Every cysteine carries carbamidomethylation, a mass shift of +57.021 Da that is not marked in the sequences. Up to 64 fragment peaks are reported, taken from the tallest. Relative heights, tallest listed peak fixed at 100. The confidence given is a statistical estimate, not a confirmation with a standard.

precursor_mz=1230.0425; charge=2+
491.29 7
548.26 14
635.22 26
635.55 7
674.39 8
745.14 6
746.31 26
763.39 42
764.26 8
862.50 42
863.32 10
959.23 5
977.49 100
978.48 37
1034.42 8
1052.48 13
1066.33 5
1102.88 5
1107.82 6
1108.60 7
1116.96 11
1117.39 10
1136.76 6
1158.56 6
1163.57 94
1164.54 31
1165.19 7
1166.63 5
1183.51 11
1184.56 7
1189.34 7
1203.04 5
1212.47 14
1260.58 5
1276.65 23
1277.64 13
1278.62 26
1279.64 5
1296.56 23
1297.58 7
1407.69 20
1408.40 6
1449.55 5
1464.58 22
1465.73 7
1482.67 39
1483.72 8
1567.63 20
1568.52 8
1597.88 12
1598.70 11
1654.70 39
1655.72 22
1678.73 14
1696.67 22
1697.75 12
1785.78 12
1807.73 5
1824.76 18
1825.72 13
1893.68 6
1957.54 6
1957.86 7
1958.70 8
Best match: ILTSSGDMSCMLWDVQSGSQEK 99%
Formula: C101H163N27O38S3
Monoisotopic mass: 2458.0814 Da
Precursor mass error: -4.5 ppm
Bond coverage: 15 of 21
Source protein: Guanine nucleotide-binding protein subunit beta (AB1Y20_002127, A0AB34J882)
Protein positions: 153-174
Stretches of unproven order: G6-D7, S19-K22
Peaks accounted for:
* 491.29 = y4
* 548.26 = y5
* 635.22 = y6
* 763.39 = y7
* 862.50 = y8
* 977.49 = y9
* 1163.57 = y10
* 1276.65 = y11
* 1407.69 = y12
* 1567.63 = y13
* 1654.70 = y14
* 1785.78 = y15
* 1957.86 = y17
* 1066.33 = y19^2
* 1116.96 = y20^2
* 674.39 = b7
* 1052.48 = b10
* 1183.51 = b11
* 1296.56 = b12
* 1482.67 = b13
* 1597.88 = b14
* 1696.67 = b15
* 1824.76 = b16
* 746.31 = y7-NH3
* 1034.42 = b10-H2O
* 1278.62 = b12-H2O
* 1464.58 = b13-H2O
* 1678.73 = b15-H2O
* 1807.73 = b16-NH3
* 764.26 = y7 iso1
* 863.32 = y8 iso1
* 978.48 = y9 iso1
* 1164.54 = y10 iso1
* 1184.56 = b11 iso1
* 1277.64 = y11 iso1
* 1279.64 = b12-H2O iso1
* 1297.58 = b12 iso1
* 1465.73 = b13-H2O iso1
* 1483.72 = b13 iso1
* 1568.52 = y13 iso1
* 1598.70 = b14 iso1
* 1655.72 = y14 iso1
* 1697.75 = b15 iso1
* 1825.72 = b16 iso1
* 1958.70 = y17 iso1

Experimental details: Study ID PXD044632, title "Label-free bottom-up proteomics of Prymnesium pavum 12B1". The sample originates from Prymnesium parvum. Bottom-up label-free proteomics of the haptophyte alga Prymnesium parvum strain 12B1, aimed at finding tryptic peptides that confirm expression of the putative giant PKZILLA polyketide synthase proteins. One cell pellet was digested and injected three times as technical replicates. Recorded for this sample: strain: 12B1; material: lyophilized cell pellet; extract: tryptic peptides (urea/SDS lysate). The digesting enzyme was trypsin. Mass spectrometer: Orbitrap Fusion. Fragmentation method: CID. Fragment tolerance: 0.5 m/z.